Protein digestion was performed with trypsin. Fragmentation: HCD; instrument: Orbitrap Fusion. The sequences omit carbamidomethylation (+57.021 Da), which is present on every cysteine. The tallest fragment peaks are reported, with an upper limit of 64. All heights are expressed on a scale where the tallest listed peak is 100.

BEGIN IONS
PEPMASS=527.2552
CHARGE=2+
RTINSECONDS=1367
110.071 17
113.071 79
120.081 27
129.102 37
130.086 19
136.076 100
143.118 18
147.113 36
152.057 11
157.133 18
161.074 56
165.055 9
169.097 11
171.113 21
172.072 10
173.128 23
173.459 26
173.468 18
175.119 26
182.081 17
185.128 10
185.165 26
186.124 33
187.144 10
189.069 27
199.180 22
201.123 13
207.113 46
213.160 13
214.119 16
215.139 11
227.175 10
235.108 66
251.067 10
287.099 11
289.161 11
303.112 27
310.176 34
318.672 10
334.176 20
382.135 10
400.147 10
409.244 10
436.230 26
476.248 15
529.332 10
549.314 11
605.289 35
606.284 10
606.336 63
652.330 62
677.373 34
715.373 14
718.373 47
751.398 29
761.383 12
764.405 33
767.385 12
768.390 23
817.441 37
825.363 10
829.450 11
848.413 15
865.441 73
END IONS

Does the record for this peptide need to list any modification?
No modifications to list.

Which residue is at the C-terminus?
That is lysine (K).

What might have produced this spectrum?
GMNVDQVYK, 0.99

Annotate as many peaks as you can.
m/z 129.102: y1-H2O
m/z 130.086: y1-NH3
m/z 136.076: Y immonium
m/z 147.113: y1
m/z 161.074: a2
m/z 189.069: b2
m/z 303.112: b3
m/z 310.176: y2
m/z 409.244: y3
m/z 652.330: y5
m/z 751.398: y6
m/z 848.413: y7-NH3
m/z 865.441: y7

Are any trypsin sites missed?
Missed sites: 0.

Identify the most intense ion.
m/z 136.076 is due to Y immonium, that is, the immonium ion of tyrosine.